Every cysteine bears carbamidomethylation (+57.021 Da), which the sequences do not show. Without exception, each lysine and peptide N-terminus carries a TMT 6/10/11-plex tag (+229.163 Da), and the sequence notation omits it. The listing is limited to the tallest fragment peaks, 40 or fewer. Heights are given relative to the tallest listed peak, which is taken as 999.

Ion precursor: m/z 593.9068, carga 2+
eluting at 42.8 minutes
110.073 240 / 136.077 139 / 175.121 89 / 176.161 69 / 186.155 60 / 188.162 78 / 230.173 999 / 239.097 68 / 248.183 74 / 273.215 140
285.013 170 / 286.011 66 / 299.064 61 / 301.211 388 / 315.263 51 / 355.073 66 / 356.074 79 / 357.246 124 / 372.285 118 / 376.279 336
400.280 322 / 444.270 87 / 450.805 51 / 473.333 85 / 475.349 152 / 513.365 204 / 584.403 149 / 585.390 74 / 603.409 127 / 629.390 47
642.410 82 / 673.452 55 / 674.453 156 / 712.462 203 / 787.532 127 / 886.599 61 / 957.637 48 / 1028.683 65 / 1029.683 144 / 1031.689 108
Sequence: AVLAQVK [0.99]
Theoretical neutral mass: 1185.7851 Da; Precursor mass error: +11.8 ppm; Protein match: Laminin subunit alpha-2 (Lama2, Q60675); Residues whose order the peaks leave open: none
Annotated peaks: 230.173 -> tag ion | 273.215 -> a1 | 301.211 -> b1 | 372.285 -> a2 | 376.279 -> y1 | 400.280 -> b2 | 475.349 -> y2 | 513.365 -> b3 | 584.403 -> b4 | 585.390 -> parent-NH3++ | 603.409 -> y3 | 674.453 -> y4 | 712.462 -> b5 | 787.532 -> y5 | 886.599 -> y6

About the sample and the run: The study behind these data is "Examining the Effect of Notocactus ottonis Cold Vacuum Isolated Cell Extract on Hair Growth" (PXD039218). The sample: organism: Mus musculus; material: skin; treatment: vehicle (propylene glycol, ethanol, water); time: 1 week; fraction: 4. Protein cleavage by trypsin. Instrument = Q Exactive; fragmentation = HCD.